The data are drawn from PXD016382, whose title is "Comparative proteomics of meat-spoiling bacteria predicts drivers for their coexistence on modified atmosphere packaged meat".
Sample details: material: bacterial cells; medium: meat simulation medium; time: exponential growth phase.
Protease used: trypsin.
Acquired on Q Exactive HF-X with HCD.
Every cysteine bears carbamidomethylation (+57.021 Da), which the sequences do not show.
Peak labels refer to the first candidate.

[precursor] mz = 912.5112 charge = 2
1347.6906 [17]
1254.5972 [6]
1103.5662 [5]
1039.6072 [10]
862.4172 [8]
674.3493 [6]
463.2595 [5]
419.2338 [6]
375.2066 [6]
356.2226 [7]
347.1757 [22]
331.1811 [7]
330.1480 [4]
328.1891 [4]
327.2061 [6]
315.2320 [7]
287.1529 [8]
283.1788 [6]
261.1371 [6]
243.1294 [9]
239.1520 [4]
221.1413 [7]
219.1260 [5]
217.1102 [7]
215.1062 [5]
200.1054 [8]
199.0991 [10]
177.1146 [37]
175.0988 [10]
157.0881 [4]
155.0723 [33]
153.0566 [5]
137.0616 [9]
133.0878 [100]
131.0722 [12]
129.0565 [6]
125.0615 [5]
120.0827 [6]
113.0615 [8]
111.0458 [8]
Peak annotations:
y9: 1039.6072
b2 +DV: 215.1062
b3 +L: 328.1891
y8-NH3++: 463.2595
F immonium: 120.0827
Possible sequences:
- DVLAGETVPVVLEAFHK	about even
Measured neutral mass: 1823.008 Da